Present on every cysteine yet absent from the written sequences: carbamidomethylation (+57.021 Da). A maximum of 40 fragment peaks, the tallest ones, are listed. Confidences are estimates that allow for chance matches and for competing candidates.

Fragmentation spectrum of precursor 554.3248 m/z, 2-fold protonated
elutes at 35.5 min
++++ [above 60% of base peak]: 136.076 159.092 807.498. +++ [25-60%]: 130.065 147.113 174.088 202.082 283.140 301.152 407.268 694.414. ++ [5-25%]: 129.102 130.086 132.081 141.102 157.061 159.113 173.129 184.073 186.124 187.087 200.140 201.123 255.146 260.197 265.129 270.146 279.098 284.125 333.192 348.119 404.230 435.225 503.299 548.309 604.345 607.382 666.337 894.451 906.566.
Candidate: NSVISSIFLK 0.99
Mods: none
Precursor error: +1.3 ppm
Backbone bonds with an ion: 7 of 9
Interpreted peaks:
129.10  y1-18
130.09  y1-17
147.11  y1
173.13  IS-28 internal
174.09  a2
184.07  b2-18
201.12  IS internal
202.08  b2
260.20  y2
283.14  b3-18
284.13  b3-17
301.15  b3
407.27  y3
435.23  SSIF internal
607.38  y5
694.41  y6
807.50  y7
906.57  y8

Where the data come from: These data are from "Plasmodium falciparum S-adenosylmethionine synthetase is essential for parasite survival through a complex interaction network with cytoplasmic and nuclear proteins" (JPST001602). Proteolytic enzyme: trypsin. The experiment used HCD for fragmentation.